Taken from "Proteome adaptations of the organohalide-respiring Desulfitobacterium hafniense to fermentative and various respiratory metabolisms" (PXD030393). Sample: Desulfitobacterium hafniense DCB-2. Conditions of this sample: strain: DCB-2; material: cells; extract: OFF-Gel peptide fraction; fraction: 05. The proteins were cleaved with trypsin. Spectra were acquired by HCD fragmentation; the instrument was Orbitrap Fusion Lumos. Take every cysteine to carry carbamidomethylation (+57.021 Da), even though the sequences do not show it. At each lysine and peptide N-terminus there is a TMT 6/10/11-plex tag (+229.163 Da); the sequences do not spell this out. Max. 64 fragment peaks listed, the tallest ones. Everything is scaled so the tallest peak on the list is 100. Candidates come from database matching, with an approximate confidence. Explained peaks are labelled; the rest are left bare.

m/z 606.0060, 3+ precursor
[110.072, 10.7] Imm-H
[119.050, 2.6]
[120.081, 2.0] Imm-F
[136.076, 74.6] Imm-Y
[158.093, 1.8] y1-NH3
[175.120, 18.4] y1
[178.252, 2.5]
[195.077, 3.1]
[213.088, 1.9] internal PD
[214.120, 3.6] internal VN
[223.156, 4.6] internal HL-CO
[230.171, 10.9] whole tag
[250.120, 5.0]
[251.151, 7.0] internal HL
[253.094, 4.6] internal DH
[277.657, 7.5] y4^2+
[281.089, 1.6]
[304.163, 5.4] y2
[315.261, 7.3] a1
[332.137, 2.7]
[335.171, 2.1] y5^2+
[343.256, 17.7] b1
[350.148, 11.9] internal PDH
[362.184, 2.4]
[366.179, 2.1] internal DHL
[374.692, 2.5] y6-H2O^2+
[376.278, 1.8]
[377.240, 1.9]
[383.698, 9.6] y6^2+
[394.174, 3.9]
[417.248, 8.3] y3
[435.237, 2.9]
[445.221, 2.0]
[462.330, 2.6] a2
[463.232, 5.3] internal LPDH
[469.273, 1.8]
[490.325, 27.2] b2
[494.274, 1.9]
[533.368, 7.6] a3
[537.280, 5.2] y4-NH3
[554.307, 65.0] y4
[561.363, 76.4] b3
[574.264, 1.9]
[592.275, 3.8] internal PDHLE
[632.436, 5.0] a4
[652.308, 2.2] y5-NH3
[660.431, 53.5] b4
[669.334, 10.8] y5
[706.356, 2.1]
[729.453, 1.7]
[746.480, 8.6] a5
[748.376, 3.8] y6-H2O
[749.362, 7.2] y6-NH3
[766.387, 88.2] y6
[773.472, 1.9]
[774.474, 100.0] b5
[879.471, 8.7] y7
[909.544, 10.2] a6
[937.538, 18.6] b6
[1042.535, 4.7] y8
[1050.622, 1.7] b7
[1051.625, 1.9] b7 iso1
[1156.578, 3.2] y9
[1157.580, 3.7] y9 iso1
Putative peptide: IFAVNYLPDHLER, probability 99%
Mods: only the fixed ones
Elemental formula: C82[13C]4H131N20[15N]O22
Calculated monoisotopic mass: 1814.9882 Da
Share of listed intensity explained: 94%
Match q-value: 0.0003
Organism: Desulfitobacterium hafniense
Neutral mass: 1814.996 Da
Order not fixed by the main ion series: none